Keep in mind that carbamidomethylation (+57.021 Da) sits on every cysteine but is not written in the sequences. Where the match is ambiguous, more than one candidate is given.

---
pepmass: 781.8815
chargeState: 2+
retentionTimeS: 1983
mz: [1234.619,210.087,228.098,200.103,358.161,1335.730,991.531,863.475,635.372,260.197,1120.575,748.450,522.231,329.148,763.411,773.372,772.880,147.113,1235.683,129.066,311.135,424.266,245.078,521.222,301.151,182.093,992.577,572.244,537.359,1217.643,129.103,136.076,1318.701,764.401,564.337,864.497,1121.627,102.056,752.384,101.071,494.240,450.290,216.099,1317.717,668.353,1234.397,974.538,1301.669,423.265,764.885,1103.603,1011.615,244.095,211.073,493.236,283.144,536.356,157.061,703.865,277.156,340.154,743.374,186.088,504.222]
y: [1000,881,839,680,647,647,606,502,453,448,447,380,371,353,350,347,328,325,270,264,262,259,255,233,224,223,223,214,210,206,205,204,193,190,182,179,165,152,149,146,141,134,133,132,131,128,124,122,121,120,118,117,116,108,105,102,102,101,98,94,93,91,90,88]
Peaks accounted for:
147.113: y_1 +K
450.290: y_3 +RF
635.372: y_5 +AN
748.450: y_6 +L
863.475: y_7 +D
991.531: y_8 +Q
1120.575: y_9 +E
1234.619: y_10 +N
703.865: y_12^2+ +AT
157.061: b_1 +[Acetyl]-N
228.098: b_2 +A
329.148: b_3 +T
129.103: y_1-H2O
277.156: y_2-NH3
210.087: b_2-H2O
211.073: b_2-NH3
311.135: b_3-H2O
129.066: a_1
200.103: a_2
301.151: a_3
772.880: precursor-H2O^2+
773.372: precursor-NH3^2+
186.088: int. AN
216.099: int. TN
244.095: int. NE
101.071: imm. Q
102.056: imm. E
Candidate: [Acetyl]-NATNEQDLANRFK
Match confidence: 0.99
Molecular formula: C65H103N21O24 | Calculated mass: 1561.7485 Da | Cleavages seen: 10 of 12 | From protein: Catenin alpha-2 (CTNNA2, P26232) | Position in protein: 165-177 | Taxon: Homo sapiens | Order taken from the database: A9-N10, R11-F12

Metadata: Species of origin: Homo sapiens. Proteins were cut into peptides with trypsin. Fragment ions were generated by HCD.